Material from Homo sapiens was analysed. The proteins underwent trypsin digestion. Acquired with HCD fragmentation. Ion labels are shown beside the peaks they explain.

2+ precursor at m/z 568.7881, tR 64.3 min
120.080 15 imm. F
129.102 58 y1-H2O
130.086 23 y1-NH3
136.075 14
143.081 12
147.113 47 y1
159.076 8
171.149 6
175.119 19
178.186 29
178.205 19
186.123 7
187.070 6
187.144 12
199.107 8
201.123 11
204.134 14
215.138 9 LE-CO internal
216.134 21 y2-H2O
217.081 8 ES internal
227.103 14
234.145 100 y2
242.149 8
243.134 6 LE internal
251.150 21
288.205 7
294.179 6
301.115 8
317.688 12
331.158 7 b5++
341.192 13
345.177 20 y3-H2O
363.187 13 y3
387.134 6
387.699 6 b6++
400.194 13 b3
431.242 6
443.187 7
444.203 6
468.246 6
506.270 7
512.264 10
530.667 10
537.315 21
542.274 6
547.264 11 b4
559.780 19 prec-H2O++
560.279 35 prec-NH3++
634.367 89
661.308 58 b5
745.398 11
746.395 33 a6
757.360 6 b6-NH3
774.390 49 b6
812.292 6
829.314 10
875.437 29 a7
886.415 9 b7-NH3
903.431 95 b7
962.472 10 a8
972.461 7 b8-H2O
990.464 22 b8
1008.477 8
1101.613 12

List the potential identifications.
RNEFNLESK
Assignment confidence: 99%